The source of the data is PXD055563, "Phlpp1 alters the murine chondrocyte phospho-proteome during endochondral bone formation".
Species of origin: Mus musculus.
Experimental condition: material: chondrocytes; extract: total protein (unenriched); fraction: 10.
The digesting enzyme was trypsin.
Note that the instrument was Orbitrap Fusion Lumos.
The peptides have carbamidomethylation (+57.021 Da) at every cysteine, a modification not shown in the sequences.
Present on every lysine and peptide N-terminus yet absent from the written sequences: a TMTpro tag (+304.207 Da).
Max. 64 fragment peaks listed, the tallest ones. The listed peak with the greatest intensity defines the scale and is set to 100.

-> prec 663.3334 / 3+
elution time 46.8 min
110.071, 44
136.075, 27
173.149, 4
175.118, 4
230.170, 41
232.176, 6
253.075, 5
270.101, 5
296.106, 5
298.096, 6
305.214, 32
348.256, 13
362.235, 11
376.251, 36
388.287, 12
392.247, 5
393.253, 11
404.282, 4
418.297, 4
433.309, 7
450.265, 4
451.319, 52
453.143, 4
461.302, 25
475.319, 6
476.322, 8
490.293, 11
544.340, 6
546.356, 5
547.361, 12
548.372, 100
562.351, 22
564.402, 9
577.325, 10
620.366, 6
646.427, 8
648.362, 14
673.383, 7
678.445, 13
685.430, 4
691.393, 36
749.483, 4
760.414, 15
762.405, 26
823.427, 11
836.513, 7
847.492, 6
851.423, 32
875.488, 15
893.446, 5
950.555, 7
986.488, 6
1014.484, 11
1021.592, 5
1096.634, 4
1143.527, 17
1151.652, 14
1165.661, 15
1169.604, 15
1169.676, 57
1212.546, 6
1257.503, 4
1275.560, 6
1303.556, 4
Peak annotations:
110.071  Imm-H
136.075  Imm-Y
270.101  internal-CH-CO
298.096  internal-CH
305.214  tag ion
362.235  b1
433.309  a2
451.319  y1
453.143  internal-ECY
461.302  b2
544.340  b3-H2O
548.372  y2
562.351  b3
673.383  b4-H2O
685.430  y3
691.393  b4
823.427  a5
851.423  b5
986.488  a6
1014.484  b6
1143.527  b7
1275.560  a8
1303.556  b8
Rank 1: GVTECYECHPK, 0.99
PTMs: only the fixed ones | Precursor error: -0.2 ppm | Intensity explained: 51% | Backbone bonds with an ion: 10 of 10 | Protein's organism: Mus musculus | Observed mass: 1986.978 Da | Order not shown by the fragments: none